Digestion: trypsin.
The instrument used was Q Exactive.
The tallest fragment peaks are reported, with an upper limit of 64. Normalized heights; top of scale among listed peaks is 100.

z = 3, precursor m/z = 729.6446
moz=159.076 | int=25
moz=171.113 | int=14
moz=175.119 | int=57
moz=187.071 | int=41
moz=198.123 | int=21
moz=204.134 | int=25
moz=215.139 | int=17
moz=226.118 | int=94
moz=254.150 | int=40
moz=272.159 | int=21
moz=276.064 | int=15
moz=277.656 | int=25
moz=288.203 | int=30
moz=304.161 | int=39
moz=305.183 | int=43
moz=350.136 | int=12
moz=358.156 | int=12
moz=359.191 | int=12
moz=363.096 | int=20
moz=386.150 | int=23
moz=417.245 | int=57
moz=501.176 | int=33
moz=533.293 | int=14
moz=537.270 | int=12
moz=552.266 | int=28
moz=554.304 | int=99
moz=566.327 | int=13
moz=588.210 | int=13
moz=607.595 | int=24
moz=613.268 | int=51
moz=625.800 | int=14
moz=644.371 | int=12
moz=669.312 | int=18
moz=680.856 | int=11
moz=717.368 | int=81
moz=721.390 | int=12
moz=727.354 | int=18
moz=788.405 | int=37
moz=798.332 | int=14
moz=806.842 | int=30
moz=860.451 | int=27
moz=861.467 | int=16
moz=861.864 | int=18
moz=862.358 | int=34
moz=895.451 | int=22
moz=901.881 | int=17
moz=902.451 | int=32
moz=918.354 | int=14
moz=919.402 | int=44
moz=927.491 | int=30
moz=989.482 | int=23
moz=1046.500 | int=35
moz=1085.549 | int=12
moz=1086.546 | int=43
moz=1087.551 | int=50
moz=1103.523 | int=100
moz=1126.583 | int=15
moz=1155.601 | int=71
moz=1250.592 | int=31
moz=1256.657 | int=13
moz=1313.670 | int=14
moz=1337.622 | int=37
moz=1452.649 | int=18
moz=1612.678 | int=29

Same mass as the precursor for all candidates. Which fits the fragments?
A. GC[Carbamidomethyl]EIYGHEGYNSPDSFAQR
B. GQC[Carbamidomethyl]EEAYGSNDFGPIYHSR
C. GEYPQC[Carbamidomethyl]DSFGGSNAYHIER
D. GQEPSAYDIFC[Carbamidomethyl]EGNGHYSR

C. Per candidate, the matched b and y ions number 1 for A, 1 for B, 23 for C and 2 for D.

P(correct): 99%
Peak labels: a2+ = 159.076, y1+ = 175.119, b2+ = 187.071, int PQ-CO = 198.123, int PQ = 226.118, int C[Carbamidomethyl]D = 276.064, y4++ = 277.656, y2+ = 304.161, b3+ = 350.136, y5++ = 359.191, int C[Carbamidomethyl]DS = 363.096, int PQC[Carbamidomethyl] = 386.150, y3+ = 417.245, int PQC[Carbamidomethyl]D = 501.176, y10++ = 552.266, y4+ = 554.304, int PQC[Carbamidomethyl]DS = 588.210, y16+++ = 613.268, y11++ = 625.800, y12++ = 669.312, y5+ = 717.368, y6+ = 788.405, y14-NH3++ = 798.332, y14++ = 806.842, y15-H2O++ = 861.864, y15-NH3++ = 862.358, y7+ = 902.451, y16++ = 919.402, y8+ = 989.482, y9+ = 1046.500, y10+ = 1103.523, y11+ = 1250.592, y12+ = 1337.622, y13+ = 1452.649, y14+ = 1612.678